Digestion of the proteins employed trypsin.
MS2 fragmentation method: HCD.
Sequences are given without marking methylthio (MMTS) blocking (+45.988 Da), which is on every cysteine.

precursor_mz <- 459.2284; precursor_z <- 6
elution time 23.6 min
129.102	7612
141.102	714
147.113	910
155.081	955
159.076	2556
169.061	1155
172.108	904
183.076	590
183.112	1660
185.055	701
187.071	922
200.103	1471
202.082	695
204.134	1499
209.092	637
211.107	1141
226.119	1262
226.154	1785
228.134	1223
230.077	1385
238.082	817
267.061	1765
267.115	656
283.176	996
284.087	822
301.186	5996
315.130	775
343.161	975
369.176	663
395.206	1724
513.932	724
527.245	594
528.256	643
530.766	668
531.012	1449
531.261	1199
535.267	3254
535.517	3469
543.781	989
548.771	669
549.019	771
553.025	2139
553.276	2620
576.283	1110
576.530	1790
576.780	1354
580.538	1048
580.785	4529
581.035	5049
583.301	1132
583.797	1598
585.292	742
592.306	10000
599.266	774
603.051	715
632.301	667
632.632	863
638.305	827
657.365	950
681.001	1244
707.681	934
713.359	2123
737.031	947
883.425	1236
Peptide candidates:
1. LNDAQAPKEEDNNKPGKEDNNKPGK - 0.99
Modifications: none; Neutral mass: 2749.327 Da; Residues the ladder does not order: L1-N2, A4-Q5, N12-K14, G16-D19, N20-K22
Assigned peaks: {"y1 +K": 147.113, "y2 +G": 204.134, "y3 +P": 301.186, "y6 +NNK": 657.365, "y10²⁺": 543.781, "y11²⁺ +P": 592.306, "y11³⁺": 395.206, "y14³⁺ +NNK": 513.932, "y17³⁺ +EED": 638.305, "y18³⁺ +K": 681.001, "y19³⁺ +P": 713.359, "y20³⁺ +A": 737.031, "b2 +LN": 228.134, "b3 +D": 343.161, "b10²⁺": 548.771, "y1-H2O": 129.102, "y3-H2O": 283.176, "y8-H2O": 883.425, "y10-NH3²⁺": 535.267, "y11-H2O²⁺": 583.301, "y11-NH3²⁺": 583.797, "b2-NH3": 211.107, "int. DAQ": 315.130, "int. PGKED": 527.245, "int. PKEED": 599.266}